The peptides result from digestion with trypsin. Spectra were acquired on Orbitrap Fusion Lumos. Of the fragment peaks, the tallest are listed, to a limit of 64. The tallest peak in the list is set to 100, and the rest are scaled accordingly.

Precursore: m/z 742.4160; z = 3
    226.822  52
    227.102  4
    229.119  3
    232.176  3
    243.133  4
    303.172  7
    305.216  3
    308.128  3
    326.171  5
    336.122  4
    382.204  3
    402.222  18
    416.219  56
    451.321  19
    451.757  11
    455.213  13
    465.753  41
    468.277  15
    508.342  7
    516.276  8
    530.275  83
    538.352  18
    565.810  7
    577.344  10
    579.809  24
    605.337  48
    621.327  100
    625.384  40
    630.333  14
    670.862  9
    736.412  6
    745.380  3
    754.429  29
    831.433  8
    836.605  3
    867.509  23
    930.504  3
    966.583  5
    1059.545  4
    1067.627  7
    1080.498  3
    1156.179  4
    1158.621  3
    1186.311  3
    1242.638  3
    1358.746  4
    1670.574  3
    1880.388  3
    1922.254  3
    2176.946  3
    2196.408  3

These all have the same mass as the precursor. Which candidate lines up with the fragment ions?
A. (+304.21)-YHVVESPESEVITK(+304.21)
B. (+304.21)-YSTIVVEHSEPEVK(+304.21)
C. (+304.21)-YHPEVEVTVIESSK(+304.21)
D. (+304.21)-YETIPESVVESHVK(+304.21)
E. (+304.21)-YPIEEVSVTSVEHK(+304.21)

(C)
Looking at matched b and y ions, we get 4 for A, 2 for B, 20 for C, 2 for D and 2 for E.

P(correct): 99%
Marked peaks:
227.10  int PE
229.12  int EV
243.13  int IE
303.17  b2++
305.22  tag ion
326.17  int PEV
416.22  b4++
451.32  y1
455.21  int PEVE
465.75  b5++
468.28  b1
530.28  b6++
538.35  y2
577.34  a2
579.81  b7++
605.34  b2
621.33  b8-H2O++
625.38  y3
630.33  b8++
670.86  b9-H2O++
736.41  b10++
754.43  y4
831.43  b4
867.51  y5
930.50  b5
966.58  y6
1059.55  b6
1067.63  y7
1158.62  b7